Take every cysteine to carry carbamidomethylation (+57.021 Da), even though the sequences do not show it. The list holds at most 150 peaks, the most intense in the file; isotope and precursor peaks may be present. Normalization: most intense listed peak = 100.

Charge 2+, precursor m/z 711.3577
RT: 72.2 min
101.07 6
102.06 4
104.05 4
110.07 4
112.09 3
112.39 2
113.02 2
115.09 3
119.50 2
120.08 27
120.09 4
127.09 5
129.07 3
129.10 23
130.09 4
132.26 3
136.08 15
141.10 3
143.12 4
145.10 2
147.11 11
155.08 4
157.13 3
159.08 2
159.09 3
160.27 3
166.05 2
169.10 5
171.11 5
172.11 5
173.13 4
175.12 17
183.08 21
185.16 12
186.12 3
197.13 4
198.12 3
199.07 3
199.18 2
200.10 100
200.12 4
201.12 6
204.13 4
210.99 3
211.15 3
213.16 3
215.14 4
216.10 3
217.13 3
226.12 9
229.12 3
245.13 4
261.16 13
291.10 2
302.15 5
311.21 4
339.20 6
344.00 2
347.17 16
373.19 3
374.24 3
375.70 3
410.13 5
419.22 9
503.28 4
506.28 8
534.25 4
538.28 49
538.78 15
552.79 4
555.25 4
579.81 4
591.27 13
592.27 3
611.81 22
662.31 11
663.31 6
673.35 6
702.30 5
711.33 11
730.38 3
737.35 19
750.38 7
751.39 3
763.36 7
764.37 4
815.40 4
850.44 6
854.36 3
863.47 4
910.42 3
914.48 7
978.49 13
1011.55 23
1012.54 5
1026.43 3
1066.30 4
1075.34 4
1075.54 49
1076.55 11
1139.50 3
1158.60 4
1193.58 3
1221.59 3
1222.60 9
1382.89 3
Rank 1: AQFPGAISM[Oxidation]EIGGK (prob. 0.99)
Mods: oxidation on M9 | Theoretical neutral mass: 1420.7021 Da | Precursor mass error: -0.8 ppm | Bonds covered: 10 of 13 | Protein match: DUF3700 domain-containing protein (AXG93_1593s1030, A0A176WNU6) | Position in protein: 38-51 | Protein's organism: Marchantia polymorpha | Neutral mass: 1420.701 Da
Assigned peaks:
147.11  y1
204.13  y2
261.16  y3
374.24  y4
503.28  y5
737.35  y7
850.44  y8
978.49  y10
1075.54  y11
538.28  y11²⁺
611.81  y12²⁺
200.10  b2
347.17  b3
129.10  y1-H2O
130.09  y1-NH3
186.12  y2-H2O
673.35  y7-CH4SO
1011.55  y11-CH4SO
506.28  y11-CH4SO²⁺
579.81  y12-CH4SO²⁺
183.08  b2-NH3
172.11  a2
127.09  internal PG-CO
129.07  internal GA
143.12  internal IG-CO
155.08  internal PG
171.11  internal IG
173.13  internal IS-CO
201.12  internal IS
217.13  internal FP-CO
226.12  internal PGA
245.13  internal FP
302.15  internal FPG
339.20  internal PGAI
373.19  internal QFP
101.07  Q immonium
102.06  E immonium
104.05  M immonium
120.08  F immonium
538.78  y11²⁺+i
1012.54  y11-CH4SO+i
1076.55  y11+i

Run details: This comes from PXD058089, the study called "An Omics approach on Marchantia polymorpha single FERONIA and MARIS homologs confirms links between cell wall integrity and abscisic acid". This one is from Marchantia polymorpha. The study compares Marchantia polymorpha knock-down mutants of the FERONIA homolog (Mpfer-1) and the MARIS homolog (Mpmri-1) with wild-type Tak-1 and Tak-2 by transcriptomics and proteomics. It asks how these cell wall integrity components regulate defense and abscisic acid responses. Conditions of this sample: run type: fraction series; material: thallus with rhizoids; pooled conditions: Tak-1, Tak-2, Mpfer-1, Mpmri-1; extract: strong cation exchange fractionation; fraction: SCX fraction 7. For digestion, trypsin was used. MS2 spectra: HCD, acquired on Q Exactive Plus.